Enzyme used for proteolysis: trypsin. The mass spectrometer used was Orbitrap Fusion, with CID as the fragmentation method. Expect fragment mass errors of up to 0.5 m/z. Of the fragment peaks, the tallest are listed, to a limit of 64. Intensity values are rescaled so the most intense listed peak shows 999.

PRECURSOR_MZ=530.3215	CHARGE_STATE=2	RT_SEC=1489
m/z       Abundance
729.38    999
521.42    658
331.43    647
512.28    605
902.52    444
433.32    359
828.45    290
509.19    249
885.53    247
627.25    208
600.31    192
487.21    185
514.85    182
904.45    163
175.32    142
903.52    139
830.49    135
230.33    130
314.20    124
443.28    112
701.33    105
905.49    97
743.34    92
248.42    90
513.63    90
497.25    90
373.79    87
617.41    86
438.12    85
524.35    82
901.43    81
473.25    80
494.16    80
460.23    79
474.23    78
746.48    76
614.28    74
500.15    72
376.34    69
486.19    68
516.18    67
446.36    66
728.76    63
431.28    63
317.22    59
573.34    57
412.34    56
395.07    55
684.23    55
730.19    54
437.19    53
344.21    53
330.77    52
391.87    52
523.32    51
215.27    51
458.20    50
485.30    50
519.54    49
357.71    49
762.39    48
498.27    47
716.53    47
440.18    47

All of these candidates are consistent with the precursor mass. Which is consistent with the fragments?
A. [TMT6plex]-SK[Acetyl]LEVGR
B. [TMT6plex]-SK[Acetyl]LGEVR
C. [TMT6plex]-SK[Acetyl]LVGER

A = [TMT6plex]-SK[Acetyl]LEVGR. Per candidate, the matched b and y ions number 13 for A, 10 for B and 10 for C.

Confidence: 0.99
Peak assignments: y1 (175.32); y3-NH3 (314.20); b1 (317.22); y3 (331.43); y4-NH3 or b6++ (443.28); y4 (460.23); b2 (487.21); prec-H2O++ (521.42); y5 (573.34); b3 (600.31); b4 (729.38); b4 M+1 (730.19); y6 (743.34); b5 (828.45); b6 (885.53)